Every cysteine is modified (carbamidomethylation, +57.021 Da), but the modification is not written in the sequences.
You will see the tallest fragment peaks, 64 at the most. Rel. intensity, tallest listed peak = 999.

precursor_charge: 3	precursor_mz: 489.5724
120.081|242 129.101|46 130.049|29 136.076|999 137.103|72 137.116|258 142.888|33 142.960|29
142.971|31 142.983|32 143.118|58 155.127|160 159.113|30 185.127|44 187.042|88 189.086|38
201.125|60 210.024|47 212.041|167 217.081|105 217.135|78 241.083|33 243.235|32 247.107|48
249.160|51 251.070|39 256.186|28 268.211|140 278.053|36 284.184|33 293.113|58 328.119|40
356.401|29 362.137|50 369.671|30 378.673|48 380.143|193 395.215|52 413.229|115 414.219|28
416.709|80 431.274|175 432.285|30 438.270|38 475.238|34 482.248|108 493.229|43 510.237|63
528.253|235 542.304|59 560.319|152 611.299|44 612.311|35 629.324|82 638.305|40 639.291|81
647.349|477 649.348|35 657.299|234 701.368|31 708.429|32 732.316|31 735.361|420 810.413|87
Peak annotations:
| m/z | ion |
|---|---|
| 136.076 | imm Y |
| 647.349 | y5 |
| 137.116 | y1-H2O |
| 120.081 | imm F |
| 528.253 | b4 |
| 657.299 | b5 |
| 380.143 | int(EYS) |
| 431.274 | y3 |
| 155.127 | y1 |
| 560.319 | y4 |
| 268.211 | y2 |
| 413.229 | b3 |
| 217.081 | int(SE) |
| 810.413 | y6 |
| 639.291 | b5-H2O |
| 542.304 | y4-H2O |
| 293.113 | int(EY) |
| 395.215 | b3-H2O |
| 362.137 | int(EYS-H2O) |
| 493.229 | int(SEYL) |
| 189.086 | int(SE-CO) |
| 284.184 | b2 |
Putative IDs: {"K(+8.01)FEDEYSEYLK(+8.01)": "99%"}
Calculated mass: 1465.6948 Da
Precursor error: +0.4 ppm
Share of listed intensity explained: 62%
Cleavages seen: 9 of 10
Source protein: Peptidyl-prolyl cis-trans isomerase-like 3 (PPIL3, Q9H2H8)
Location: 70-80
Measured neutral mass: 1465.695 Da

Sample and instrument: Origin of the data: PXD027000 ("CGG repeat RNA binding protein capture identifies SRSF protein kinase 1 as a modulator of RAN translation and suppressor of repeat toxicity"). The sample was taken from Homo sapiens. The digesting enzyme was trypsin. Mass spectrometer Orbitrap Fusion, fragmentation HCD.